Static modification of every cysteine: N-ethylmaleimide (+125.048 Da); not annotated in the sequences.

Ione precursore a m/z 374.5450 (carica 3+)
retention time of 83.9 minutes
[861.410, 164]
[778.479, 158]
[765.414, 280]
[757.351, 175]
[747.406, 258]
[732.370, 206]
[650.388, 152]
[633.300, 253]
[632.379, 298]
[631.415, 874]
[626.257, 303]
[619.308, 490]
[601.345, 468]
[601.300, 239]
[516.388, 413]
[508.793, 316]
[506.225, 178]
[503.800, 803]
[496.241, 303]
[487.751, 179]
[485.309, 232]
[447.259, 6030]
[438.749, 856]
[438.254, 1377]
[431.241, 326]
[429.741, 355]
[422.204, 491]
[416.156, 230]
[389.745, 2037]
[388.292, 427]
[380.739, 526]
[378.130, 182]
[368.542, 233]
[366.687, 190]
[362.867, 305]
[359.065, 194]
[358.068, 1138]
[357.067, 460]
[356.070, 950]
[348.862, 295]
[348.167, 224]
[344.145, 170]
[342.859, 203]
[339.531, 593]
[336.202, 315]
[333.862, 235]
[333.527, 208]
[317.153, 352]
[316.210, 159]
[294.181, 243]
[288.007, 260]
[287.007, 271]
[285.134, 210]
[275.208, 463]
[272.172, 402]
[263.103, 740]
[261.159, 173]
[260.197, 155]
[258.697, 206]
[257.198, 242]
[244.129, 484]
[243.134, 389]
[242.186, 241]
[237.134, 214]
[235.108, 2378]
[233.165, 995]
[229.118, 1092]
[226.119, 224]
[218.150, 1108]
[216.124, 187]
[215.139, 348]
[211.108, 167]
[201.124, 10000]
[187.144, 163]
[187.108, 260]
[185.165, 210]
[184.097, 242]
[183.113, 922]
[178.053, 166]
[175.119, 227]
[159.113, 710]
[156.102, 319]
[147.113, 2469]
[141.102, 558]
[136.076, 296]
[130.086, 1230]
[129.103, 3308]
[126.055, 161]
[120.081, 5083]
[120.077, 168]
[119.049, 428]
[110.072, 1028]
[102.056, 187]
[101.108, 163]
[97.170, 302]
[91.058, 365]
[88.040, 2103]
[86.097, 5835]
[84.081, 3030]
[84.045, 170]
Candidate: DLDFDKLKK
Match confidence: near certain, 99%
Mods: none
Chemical formula: C51H84N12O16
Monoisotopic mass: 1120.6128 Da
Precursor mass error: +0.3 ppm
Backbone bonds with an ion: 8 of 8
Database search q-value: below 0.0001
Measured neutral mass: 1120.613 Da
Order not fixed by the main ion series: none
Fragment annotation: 147.113 y1, 275.208 y2, 388.292 y3, 516.388 y4, 258.697 y4²⁺, 631.415 y5, 316.210 y5²⁺, 778.479 y6, 389.745 y6²⁺, 447.259 y7²⁺, 503.800 y8²⁺, 336.202 y8³⁺, 229.118 b2, 344.145 b3, 129.103 y1-H2O, 130.086 y1-NH3, 257.198 y2-H2O, 380.739 y6-H2O²⁺, 438.254 y7-H2O²⁺, 438.749 y7-NH3²⁺, 211.108 b2-H2O, 88.040 a1, 201.124 a2, 368.542 parent-H2O³⁺, 235.108 int(DF-CO), 242.186 int(KL), 244.129 int(DK), 263.103 int(DF), 378.130 int(DFD), 485.309 int(DKLK), 506.225 int(DFDK), 84.081 immonium K-NH3, 86.097 immonium L/I, 101.108 immonium K, 120.081 immonium F
Likely co-fragmented peptide: FIEVHYDAK, charge 3, m/z 374.53; its peaks: 218.150 y2, 261.159 b2, 496.241 y4, 633.300 y5, 732.370 y6, 861.410 y7

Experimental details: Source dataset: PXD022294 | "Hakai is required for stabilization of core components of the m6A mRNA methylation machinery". Organism(s): Drosophila melanogaster. The proteins underwent trypsin digestion. MS instrument: Q Exactive Plus | fragmentation: HCD.